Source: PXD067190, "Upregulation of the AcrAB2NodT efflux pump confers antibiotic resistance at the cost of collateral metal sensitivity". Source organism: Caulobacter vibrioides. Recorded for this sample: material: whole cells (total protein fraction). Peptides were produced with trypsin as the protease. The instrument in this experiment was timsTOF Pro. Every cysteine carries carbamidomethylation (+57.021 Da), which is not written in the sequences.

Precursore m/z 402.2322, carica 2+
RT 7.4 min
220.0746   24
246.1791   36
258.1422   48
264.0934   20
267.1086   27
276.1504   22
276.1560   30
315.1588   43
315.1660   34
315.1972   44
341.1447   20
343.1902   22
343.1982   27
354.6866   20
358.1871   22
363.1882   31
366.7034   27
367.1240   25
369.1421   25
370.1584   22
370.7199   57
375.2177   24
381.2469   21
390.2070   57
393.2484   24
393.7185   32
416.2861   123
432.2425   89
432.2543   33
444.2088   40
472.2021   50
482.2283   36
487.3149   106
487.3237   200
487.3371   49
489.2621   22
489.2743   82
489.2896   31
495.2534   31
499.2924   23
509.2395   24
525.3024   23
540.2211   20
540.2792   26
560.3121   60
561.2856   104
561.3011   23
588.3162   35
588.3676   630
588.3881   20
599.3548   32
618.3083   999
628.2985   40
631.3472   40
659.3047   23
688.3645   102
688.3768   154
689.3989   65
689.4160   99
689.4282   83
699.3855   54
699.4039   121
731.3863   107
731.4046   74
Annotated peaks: [(246.1791, "y(2)"), (343.1982, "internal TAGI"), (393.7185, "precursor-NH3²⁺"), (416.2861, "y(4)"), (487.3237, "y(5)"), (540.2792, "b(6)-H2O"), (588.3676, "y(6)"), (689.4160, "y(7)")]
Best candidate: NTTAGIVK
Match probability: 0.99
Runners-up: none
Modifications: none
Monoisotopic mass: 802.4549 Da
Error: -6.2 ppm
Intensity explained: 25%
Bond coverage: 5 of 7
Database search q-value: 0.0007
Measured neutral mass: 802.450 Da
Order not shown by the fragments: G5-I6, V7-K8